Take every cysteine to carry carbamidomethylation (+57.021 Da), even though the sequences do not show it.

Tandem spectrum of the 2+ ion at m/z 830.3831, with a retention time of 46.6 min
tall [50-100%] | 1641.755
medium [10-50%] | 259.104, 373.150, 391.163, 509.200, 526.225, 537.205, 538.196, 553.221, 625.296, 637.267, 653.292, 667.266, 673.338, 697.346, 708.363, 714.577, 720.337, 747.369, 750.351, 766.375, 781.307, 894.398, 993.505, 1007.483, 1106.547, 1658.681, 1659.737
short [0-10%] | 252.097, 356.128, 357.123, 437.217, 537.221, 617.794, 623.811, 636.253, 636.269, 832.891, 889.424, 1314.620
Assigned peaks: {"b2-17": 259.104, "b3-18": 373.150, "b3": 391.163, "y3": 437.217, "b4-17": 537.205, "a5": 625.296, "b5-17": 636.269, "b5": 653.292, "y5": 667.266, "b6": 766.375, "y6": 781.307, "y7": 894.398, "b8": 993.505, "y8": 1007.483, "y9": 1106.547}
Peptide: QFDYVILNDDFDR [0.99]
Modified residues: none
Formula: C75H106N18O25
Calculated mass: 1658.7577 Da
Precursor mass error: -3.6 ppm
Matched intensity: 46%
Backbone bonds with an ion: 7 of 12
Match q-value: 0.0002
Taxon: Caulobacter vibrioides
Measured neutral mass: 1658.752 Da
Cleavage: one end was not made by the enzyme

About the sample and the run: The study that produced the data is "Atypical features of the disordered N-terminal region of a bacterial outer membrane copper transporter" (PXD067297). Taxon: Caulobacter vibrioides NA1000. Conditions of this sample: strain: NA1000; medium: PYE. Digestion: trypsin. Tandem mass spectra were obtained on timsTOF Pro.